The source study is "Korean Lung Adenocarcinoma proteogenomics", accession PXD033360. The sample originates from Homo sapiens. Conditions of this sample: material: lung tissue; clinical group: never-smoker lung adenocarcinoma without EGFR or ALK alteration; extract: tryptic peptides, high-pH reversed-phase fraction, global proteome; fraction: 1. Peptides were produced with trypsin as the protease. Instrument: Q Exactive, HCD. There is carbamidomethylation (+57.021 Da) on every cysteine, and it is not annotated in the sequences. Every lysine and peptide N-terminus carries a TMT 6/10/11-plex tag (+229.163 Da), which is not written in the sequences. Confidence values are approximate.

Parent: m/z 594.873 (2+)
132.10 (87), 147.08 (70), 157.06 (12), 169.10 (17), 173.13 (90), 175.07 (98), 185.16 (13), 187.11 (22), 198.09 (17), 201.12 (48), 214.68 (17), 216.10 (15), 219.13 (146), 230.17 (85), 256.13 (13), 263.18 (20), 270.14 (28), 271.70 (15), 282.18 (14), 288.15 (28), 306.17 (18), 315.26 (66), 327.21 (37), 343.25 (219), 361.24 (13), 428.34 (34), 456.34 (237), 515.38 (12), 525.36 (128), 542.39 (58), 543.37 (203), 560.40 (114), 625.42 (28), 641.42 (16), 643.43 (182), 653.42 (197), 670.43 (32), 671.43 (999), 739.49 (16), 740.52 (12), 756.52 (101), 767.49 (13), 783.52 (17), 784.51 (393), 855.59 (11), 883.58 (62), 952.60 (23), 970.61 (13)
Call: LISQIVSSI
Match confidence: confident
Modified residues: only the fixed ones; Formula: C51[13C]4H98N11[15N]O16; Calculated monoisotopic mass: 1187.7328 Da; Intensity explained: 87%; Bond coverage: 8 of 8; Measured neutral mass: 1187.731 Da; Peptide ends: one end was not made by the enzyme
Peak identities:
y(1)	132.10
int SS-CO	147.08
int SS-H2O	157.06
int VS-H2O	169.10
int SS	175.07
int VS	187.11
int SQ-H2O	198.09
y(2)-H2O	201.12
int SQ	216.10
y(2)	219.13
cleaved tag	230.17
y(3)-H2O	288.15
y(3)	306.17
a(1)	315.26
b(1)	343.25
a(2)	428.34
b(2)	456.34
a(3)	515.38
b(3)-H2O	525.36
b(3)	543.37
a(4)	643.43
b(4)-H2O	653.42
b(4)	671.43
a(5)	756.52
b(5)-NH3	767.49
b(5)	784.51
a(6)	855.59
b(6)	883.58
b(7)-H2O	952.60
b(7)	970.61